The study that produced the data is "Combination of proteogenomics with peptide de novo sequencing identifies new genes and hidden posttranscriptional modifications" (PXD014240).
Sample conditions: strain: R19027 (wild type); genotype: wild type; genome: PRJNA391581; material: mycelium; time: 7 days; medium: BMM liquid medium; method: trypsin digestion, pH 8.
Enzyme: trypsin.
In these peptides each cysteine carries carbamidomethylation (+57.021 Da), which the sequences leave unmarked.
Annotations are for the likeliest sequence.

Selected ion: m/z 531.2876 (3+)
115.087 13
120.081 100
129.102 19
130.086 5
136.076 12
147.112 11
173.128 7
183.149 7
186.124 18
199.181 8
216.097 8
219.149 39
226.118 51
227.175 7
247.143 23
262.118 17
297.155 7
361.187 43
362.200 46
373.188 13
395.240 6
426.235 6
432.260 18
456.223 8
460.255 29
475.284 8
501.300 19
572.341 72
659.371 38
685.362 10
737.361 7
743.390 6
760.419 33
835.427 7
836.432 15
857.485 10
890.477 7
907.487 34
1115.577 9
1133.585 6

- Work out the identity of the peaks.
  147.112 y1, 362.200 y3, 475.284 y4, 572.341 y5, 659.371 y6, 760.419 y7, 907.487 y8, 247.143 b2, 361.187 b3, 460.255 b4, 685.362 b6, 129.102 y1-18, 130.086 y1-17, 743.390 y7-17, 1115.577 y10-17, 219.149 a2, 432.260 a4, 216.097 int. SQ, 226.118 int. PQ, 262.118 int. FN, 373.188 int. PQF, 426.235 int. PISQ, 120.081 immonium F

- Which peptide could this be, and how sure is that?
  VFNVPQFTSPISQK (99%)

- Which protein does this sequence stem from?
  Eukaryotic translation initiation factor 2A (SMACR_06419, A0A8S8ZIL4), residues 204 to 217.

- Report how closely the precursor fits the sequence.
  theoretical_mz=531.2875; error=+0.2 ppm.

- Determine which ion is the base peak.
  Peak at m/z 120.081, assigned immonium F: the immonium ion of phenylalanine.

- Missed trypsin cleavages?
  Missed sites: 0.